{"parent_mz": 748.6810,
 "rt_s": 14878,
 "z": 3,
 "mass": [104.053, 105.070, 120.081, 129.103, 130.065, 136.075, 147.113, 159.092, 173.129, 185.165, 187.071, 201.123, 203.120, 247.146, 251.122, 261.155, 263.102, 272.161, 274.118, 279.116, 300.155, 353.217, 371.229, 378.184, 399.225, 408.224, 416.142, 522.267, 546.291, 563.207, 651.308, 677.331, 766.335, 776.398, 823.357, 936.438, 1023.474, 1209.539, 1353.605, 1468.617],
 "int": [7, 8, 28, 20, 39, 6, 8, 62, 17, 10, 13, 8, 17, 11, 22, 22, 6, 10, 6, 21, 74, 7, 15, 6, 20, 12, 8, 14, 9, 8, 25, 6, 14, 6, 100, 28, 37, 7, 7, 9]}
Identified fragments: {"y1 +K": 147.113, "y2 +N": 261.155, "y3 +F": 408.224, "y4 +N": 522.267, "y5 +E": 651.308, "y6 +D": 766.335, "y7 +G": 823.357, "y8 +I": 936.438, "y9 +S": 1023.474, "y12 +GSW": 1353.605, "b2 +AD": 187.071, "b3 +L": 300.155, "b4 +V": 399.225, "b5 +F": 546.291, "b6 +M": 677.331, "b7 +V": 776.398, "y1-H2O": 129.103, "a3": 272.161, "a4": 371.229, "int(SI-CO)": 173.129, "int(SI)": 201.123, "int(VF)": 247.146, "int(FM-CO)": 251.122, "int(SW)": 274.118, "int(FM)": 279.116, "int(VFM)": 378.184, "int(GDEN)": 416.142, "immonium M": 104.053, "immonium F": 120.081, "immonium W": 159.092}
Sequences that fit:
- ADLVFMVDGSWSIGDENFNK	high
PTMs: none
Calculated monoisotopic mass: 2243.0205 Da
Share of listed intensity explained: 84%
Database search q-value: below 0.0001
Organism: Homo sapiens

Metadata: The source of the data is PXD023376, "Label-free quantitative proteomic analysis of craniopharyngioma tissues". The sample was taken from Homo sapiens. The sample: material: tumor tissue; clinical group: papillary craniopharyngioma. Digestion was done with trypsin. MS2 spectra: HCD, acquired on Q Exactive Plus.